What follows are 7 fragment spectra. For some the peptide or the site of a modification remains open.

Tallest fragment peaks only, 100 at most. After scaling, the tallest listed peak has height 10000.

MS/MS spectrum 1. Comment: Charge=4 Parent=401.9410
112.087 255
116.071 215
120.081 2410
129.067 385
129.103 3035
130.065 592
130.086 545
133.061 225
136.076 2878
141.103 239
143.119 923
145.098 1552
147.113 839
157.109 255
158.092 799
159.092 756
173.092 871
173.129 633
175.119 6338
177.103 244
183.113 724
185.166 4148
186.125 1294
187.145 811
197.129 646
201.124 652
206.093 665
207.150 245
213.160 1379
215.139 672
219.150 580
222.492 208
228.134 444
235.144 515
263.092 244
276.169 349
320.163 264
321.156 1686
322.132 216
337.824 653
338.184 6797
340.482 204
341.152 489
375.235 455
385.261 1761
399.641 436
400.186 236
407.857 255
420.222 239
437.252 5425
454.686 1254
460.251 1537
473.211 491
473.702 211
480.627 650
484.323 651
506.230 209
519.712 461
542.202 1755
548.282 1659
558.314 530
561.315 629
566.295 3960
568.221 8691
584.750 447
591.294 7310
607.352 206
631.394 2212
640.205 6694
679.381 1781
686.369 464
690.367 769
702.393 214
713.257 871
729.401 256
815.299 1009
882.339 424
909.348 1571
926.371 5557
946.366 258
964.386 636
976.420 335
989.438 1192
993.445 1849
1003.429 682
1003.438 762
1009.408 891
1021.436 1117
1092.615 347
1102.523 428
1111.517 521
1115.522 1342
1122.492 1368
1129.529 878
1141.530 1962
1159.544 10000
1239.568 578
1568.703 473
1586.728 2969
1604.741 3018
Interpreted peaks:
175.119	y1
338.184	y2
437.252	y3
566.295	y4
679.381	y5
640.205	b5
926.371	b8
584.750	b10(2+)
157.109	y1-18
158.092	y1-17
321.156	y2-17
420.222	y3-17
548.282	y4-18
909.348	b8-17
454.686	b8-18(2+)
1021.436	b9-18
1604.741	p
112.087	imm. R-17
120.081	imm. F
136.076	imm. Y
Best hit: NFQPDTGKIEVYR, carrying a calcium ion in place of two protons (+37.947 Da) at an undetermined site - 90%
Neutral mass: 1603.735 Da

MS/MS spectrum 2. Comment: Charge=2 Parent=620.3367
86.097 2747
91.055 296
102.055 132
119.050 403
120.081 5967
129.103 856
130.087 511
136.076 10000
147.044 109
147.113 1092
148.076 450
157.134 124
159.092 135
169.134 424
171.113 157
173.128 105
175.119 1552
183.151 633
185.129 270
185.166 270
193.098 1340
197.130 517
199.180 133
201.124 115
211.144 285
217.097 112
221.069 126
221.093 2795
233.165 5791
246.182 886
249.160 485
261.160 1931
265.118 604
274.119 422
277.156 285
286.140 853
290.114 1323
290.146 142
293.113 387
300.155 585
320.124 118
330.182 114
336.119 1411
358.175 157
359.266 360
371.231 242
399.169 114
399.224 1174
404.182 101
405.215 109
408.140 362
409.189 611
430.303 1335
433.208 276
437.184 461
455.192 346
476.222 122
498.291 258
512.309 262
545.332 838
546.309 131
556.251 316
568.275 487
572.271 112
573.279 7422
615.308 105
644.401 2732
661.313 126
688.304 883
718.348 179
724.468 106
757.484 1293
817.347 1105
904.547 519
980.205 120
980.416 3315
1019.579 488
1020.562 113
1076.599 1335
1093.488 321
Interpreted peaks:
147.113	y1
246.182	y2
359.266	y3
430.303	y4
545.332	y5
644.401	y6
757.484	y7
904.547	y8
1019.579	y9
1076.599	y10
221.093	b2
336.119	b3
129.103	y1-18
130.087	y1-17
193.098	a2
157.134	internal-AL-28
185.129	internal-AL
233.165	internal-FI-28
261.160	internal-FI
286.140	internal-VDA
300.155	internal-DAL
320.124	internal-GS(+27.99)F
399.224	internal-IVDA
433.208	internal-GS(+27.99)FI
86.097	imm. L/I
120.081	imm. F
136.076	imm. Y
Best hit: YGS(+27.99)FIVDALVK - 90%
Share of listed intensity explained: 63%
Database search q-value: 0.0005
Neutral mass: 1238.659 Da
Residues the ladder does not order: none

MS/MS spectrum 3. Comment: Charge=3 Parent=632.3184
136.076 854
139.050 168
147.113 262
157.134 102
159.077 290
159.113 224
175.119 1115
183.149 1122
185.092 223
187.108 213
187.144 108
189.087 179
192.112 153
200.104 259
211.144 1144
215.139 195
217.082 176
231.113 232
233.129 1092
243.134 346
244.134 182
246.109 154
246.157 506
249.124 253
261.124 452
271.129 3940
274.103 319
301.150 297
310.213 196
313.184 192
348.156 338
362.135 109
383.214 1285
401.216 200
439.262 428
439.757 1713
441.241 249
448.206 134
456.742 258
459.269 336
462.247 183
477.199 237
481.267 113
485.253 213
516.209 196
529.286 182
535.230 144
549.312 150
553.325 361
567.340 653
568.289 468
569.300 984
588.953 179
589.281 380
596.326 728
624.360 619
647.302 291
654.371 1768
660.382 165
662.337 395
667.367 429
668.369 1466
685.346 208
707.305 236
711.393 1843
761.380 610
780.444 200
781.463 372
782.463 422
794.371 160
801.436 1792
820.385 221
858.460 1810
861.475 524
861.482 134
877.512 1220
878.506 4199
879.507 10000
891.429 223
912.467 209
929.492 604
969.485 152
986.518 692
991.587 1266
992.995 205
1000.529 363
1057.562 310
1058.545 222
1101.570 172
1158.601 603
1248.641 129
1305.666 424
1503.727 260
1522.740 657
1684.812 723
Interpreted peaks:
175.119	y1
246.157	y2
383.214	y3
192.112	y3(2+)
567.340	y5
654.371	y6
801.436	y7
401.216	y7(2+)
929.492	y8
1000.529	y9
1101.570	y10
1248.641	y11
761.380	y13(2+)
1684.812	y14
891.429	y15(2+)
211.144	b2
647.302	b5
794.371	b6
912.467	y8-17
456.742	y8-17(2+)
1503.727	y13-18
183.149	a2
301.150	internal-TAQ
348.156	internal-PYS
136.076	imm. Y
Best hit: LPYSE(+57.02)FTAQFSALHAR - 55%
Neutral mass: 1893.933 Da

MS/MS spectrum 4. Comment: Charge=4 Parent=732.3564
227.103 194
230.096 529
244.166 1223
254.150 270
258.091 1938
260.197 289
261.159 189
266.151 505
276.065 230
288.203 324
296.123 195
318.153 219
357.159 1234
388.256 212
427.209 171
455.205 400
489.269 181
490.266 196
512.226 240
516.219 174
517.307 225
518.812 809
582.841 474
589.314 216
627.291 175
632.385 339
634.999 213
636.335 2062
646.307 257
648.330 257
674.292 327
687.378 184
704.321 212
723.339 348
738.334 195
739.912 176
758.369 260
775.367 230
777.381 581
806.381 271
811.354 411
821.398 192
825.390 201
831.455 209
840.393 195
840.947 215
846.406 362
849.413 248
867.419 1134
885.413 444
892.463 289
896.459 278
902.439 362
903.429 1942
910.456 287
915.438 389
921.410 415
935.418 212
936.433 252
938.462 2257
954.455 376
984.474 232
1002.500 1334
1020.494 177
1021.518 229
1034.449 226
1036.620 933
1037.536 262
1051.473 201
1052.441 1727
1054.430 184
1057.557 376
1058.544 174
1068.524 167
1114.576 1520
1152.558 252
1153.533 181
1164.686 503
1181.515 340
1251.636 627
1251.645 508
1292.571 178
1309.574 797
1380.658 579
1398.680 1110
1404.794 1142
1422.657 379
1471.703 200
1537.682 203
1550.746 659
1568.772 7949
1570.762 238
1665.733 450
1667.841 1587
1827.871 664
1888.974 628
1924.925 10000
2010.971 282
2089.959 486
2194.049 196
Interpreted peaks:
260.197	y2
388.256	y3
831.455	y7
1057.557	y9
1114.576	y10
1251.636	y11
1568.772	y14
1667.841	y15
1827.871	y16
1924.925	y17
704.321	b6
775.367	b7
846.406	b8
903.429	b9
1002.500	b10
1550.746	y14-18
954.455	y17-17(2+)
885.413	b9-18
984.474	b10-18
227.103	internal-PE
230.096	internal-PC(+57.02)-28
254.150	internal-GVP
258.091	internal-PC(+57.02)
357.159	internal-VPC(+57.02)
455.205	internal-PGYH
512.226	internal-PGYHG
Best hit: SKEIMN(+0.98)AAGVPC(+57.02)VPGYHGPEQSVEQLK - 90%
Share of listed intensity explained: 52%
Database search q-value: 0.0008
Neutral mass: 2925.396 Da
Residues the ladder does not order: S1-N6, P14-Y16, P19-E20, Q21-E24, L26-K27

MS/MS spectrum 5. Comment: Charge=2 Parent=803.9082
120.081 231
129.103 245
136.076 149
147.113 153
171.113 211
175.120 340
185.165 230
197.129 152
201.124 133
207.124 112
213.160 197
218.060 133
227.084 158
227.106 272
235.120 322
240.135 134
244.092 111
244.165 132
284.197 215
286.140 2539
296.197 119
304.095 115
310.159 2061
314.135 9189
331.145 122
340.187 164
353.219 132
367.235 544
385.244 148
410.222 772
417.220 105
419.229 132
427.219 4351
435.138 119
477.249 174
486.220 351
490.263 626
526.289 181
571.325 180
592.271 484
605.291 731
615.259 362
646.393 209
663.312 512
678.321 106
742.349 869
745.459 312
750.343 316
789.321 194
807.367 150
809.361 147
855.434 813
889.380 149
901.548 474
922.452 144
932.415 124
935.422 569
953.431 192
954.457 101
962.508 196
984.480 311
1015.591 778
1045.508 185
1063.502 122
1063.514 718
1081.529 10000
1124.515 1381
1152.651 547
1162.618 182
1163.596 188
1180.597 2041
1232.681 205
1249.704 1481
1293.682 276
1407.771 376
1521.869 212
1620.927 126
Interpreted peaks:
147.113	y1
419.229	y4
490.263	y5
605.291	y6
742.349	y7
855.434	y8
984.480	y9
1081.529	y10
1180.597	y11
1293.682	y12
314.135	b3
427.219	b4
526.289	b5
129.103	y1-18
1063.514	y10-18
286.140	a3
185.165	internal-IV-28
197.129	internal-VP
213.160	internal-IV
340.187	internal-PEL
477.249	internal-PELH
592.271	internal-PELHD
663.312	internal-PELHDA
Best hit: (+27.99)-GDIIVPELHDASGQK - 85%
Share of listed intensity explained: 67%
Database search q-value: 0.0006
Neutral mass: 1605.802 Da
Residues the ladder does not order: G1-I3, S12-Q14

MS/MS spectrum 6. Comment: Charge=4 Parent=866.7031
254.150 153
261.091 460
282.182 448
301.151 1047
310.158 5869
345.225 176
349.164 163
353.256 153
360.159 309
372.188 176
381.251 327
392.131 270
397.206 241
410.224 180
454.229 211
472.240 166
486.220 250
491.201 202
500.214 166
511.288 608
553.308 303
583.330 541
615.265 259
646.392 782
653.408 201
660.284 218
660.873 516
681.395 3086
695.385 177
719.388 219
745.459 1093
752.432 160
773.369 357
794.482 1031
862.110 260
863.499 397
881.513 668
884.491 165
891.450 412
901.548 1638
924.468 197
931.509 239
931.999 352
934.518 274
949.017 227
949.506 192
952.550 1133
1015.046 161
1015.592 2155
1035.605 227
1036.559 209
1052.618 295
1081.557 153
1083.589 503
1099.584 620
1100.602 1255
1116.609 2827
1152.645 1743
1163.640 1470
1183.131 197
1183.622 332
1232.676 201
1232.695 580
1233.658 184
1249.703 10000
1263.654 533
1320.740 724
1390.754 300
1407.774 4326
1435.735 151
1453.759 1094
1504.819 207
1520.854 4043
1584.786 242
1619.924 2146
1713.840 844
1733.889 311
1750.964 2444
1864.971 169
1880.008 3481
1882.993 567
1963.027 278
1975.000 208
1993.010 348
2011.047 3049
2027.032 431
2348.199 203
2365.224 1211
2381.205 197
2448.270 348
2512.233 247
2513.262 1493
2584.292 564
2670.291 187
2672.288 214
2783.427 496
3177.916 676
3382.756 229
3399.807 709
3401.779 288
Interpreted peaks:
345.225	y3
646.392	y6
745.459	y7
901.548	y9
1015.592	y10
1152.645	y11
1249.703	y12
1320.740	y13
660.873	y13(2+)
1407.774	y14
1520.854	y15
1619.924	y16
1750.964	y17
1880.008	y18
2011.047	y19
2365.224	y20
2783.427	y24
301.151	b3
511.288	b5
681.395	b7
794.482	b8
881.513	b9
952.550	b10
1099.584	b11
1453.759	b12
1584.786	b13
1713.840	b14
1232.676	y12-17
1390.754	y14-17
695.385	y14-18(2+)
931.509	y18-18(2+)
931.999	y18-17(2+)
2348.199	y20-17
2448.270	y21-64
863.499	b9-18
1435.735	b12-18
261.091	internal-ME
282.182	internal-PLA
349.164	internal-PHN
360.159	internal-EMV
381.251	internal-PLAV
392.131	internal-MEM
397.206	internal-DPLA
486.220	internal-K(+226.08)M
491.201	internal-MEMV
615.265	internal-K(+226.08)ME
660.284	internal-SAM(+15.99)K(+226.08)
Best hit: KGDPLAVLSAM(+15.99)K(+226.08)MEMVISAPHNGVVSTLAVR - 90%
Share of listed intensity explained: 68%
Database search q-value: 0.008
Neutral mass: 3462.783 Da
Residues the ladder does not order: K1-D3, P4-L5, A6-V7, G23-V24, S26-L28, A29-R31

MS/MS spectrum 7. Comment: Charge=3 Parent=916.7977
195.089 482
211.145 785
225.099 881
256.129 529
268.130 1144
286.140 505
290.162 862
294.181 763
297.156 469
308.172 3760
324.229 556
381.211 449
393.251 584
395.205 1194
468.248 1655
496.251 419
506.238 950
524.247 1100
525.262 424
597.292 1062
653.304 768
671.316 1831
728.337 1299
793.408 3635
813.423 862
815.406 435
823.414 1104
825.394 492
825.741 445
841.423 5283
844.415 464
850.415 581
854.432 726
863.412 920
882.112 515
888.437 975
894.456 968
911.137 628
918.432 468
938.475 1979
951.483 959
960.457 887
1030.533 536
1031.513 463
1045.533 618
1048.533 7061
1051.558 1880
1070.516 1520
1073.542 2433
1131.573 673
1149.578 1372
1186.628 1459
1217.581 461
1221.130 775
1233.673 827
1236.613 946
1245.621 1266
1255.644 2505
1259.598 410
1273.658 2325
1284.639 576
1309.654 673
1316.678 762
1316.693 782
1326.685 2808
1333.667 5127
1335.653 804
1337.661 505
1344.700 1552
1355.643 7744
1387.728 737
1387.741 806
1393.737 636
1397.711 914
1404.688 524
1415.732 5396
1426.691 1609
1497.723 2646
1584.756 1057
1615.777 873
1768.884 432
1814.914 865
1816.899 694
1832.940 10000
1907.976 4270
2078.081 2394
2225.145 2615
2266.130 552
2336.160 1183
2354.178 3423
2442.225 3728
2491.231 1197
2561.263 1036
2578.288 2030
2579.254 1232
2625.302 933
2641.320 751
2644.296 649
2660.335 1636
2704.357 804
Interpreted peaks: no ion series assigned
Best hit: no confident match
Neutral mass: 2747.371 Da

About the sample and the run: Source species: Sordaria macrospora. The study establishes TurboID-based proximity labeling (BioID) in the filamentous fungus Sordaria macrospora, using the STRIPAK complex interactor SCI1 as bait. Four biological replicates of a deletion strain complemented with SCI1-TurboID and four of a control strain expressing free TurboID were biotin-boosted, and biotinylated proteins were affinity-enriched and quantified label-free. Digestion: trypsin. The instrument was Q Exactive HF. Multiply charged fragments may be listed at their singly charged m/z, since the data were charge-deconvoluted.